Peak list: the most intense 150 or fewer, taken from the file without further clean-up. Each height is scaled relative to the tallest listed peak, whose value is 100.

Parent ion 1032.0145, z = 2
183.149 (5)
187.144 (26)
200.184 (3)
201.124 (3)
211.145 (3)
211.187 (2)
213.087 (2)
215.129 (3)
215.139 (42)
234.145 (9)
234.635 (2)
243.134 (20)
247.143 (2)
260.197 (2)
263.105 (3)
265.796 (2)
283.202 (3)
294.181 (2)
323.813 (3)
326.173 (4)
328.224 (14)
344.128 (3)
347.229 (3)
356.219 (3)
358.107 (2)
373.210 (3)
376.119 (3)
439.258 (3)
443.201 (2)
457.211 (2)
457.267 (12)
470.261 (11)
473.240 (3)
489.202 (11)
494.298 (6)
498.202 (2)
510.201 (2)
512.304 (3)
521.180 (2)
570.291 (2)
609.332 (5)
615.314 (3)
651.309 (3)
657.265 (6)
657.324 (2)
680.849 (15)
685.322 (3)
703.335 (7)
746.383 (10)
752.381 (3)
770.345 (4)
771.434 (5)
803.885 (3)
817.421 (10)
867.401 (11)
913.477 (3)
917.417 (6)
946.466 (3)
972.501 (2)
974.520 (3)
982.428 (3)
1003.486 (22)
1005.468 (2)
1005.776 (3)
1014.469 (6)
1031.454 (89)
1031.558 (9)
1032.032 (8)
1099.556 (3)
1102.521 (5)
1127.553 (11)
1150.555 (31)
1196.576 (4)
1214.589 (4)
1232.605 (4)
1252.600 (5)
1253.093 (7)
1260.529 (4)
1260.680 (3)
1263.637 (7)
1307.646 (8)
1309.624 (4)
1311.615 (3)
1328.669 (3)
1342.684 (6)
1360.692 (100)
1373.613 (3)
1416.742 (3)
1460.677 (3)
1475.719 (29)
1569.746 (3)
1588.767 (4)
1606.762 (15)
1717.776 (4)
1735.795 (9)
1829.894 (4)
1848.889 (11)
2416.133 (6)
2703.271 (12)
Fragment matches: 234.15 (y2), 347.23 (y3), 494.30 (y4), 609.33 (y5), 746.38 (y6), 817.42 (y7), 946.47 (y8), 1003.49 (y9), 1150.56 (y10), 1263.64 (y11), 1360.69 (y12), 680.85 (y12²⁺), 1475.72 (y13), 1606.76 (y14), 803.89 (y14²⁺), 1735.80 (y15), 1848.89 (y16), 215.14 (b2), 328.22 (b3), 457.27 (b4), 703.34 (b6), 913.48 (b8), 1829.89 (b16), 1342.68 (y12-H2O), 439.26 (b4-H2O), 570.29 (b5-H2O), 685.32 (b6-H2O), 1099.56 (b10-H2O), 187.14 (a2), 183.15 (internal PI-CO), 201.12 (internal LS), 211.15 (internal PI), 213.09 (internal DP), 243.13 (internal LE), 263.11 (internal DF), 326.17 (internal DPI), 344.13 (internal MDP), 356.22 (internal LLE), 358.11 (internal EMD-H2O), 376.12 (internal EMD), 457.21 (internal MDPI), 473.24 (internal DPIF), 489.20 (internal LEMD), 615.31 (internal PIFGEA)
Putative peptide: TLLEMDPIFGEAHDFLSK (confidence 0.99)
PTMs: none; Formula: C94H143N21O29S; Calculated mass: 2062.0081 Da; Error: +3.1 ppm; Share of listed intensity explained: 60%; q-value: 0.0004; From protein: Glutamate--tRNA ligase, cytoplasmic (GUS1, P46655); Protein positions: 151-168; Species: Saccharomyces cerevisiae; Observed mass: 2062.014 Da

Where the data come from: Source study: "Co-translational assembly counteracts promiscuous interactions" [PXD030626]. Species: Saccharomyces cerevisiae. Strep-Tactin affinity pull-down eluates reduced (TCEP), alkylated (IAA), S-trap tryptic digestion, OASIS desalting; nano-LC C18 (50 cm) 90 min gradient, data-dependent HCD on Orbitrap Fusion Lumos. The sample: material: affinity pull-down eluate. enzyme=trypsin. The data come from Orbitrap Fusion Lumos. Processing: isotope clusters collapsed and converted to charge 1; other peaks left as measured.